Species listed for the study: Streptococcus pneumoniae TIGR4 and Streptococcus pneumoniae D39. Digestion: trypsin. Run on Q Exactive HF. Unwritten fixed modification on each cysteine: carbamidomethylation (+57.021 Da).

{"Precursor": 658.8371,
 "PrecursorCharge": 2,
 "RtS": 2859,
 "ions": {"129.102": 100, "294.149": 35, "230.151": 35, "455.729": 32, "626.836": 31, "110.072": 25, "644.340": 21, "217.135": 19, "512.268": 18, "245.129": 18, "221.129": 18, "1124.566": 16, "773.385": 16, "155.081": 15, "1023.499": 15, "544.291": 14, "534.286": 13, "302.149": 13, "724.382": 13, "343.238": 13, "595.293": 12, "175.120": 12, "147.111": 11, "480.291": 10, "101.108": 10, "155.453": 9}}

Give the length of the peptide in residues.
11 residues.

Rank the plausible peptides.
KGPFVDEHLM(ox)K - 99%

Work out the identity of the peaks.
a1 = 101.108, imm H = 110.072, y1-H2O = 129.102, y1 = 147.111, y2-CH4SO = 230.151, y2 = 294.149, internal GPF = 302.149, b8++ = 455.729, y4-CH4SO = 480.291, b9++ = 512.268, y4 = 544.291, precursor-CH4SO++ = 626.836, b6 = 644.340, b7 = 773.385

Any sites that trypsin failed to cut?
Cleavage was missed after K1, for a total of 1.

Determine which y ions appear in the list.
y1, y2 and y4.